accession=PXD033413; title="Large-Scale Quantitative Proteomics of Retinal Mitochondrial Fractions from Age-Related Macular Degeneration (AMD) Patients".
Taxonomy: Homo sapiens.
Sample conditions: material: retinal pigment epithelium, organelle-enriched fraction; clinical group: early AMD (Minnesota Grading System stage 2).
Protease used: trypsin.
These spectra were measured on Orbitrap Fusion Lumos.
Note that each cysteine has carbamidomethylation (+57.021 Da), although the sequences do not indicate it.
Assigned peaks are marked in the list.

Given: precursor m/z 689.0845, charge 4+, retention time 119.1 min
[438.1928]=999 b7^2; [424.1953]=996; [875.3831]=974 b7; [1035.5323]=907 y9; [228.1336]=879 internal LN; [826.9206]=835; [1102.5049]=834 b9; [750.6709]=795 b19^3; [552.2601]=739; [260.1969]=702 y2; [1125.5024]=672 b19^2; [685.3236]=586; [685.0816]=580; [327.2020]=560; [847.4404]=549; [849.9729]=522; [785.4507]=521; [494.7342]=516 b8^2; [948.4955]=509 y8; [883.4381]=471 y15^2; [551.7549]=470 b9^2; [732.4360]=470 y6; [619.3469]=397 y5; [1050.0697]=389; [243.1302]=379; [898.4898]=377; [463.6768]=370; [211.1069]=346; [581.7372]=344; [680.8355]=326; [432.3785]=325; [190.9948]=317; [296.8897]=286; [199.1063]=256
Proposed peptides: {"(pyro)-QFDHLNHLNPDKFESTDLDMLIK": "highly likely, 90%"}
Molecular formula: C123H185N31O39S
Bond coverage: 9 of 22
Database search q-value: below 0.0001
Source protein: Nucleobindin-2 (NUCB2, P80303)
Position in protein: 138-160
Species: Homo sapiens
Order taken from the database: Q1-H7, P10-E14, T16-D17, M20-L21, I22-K23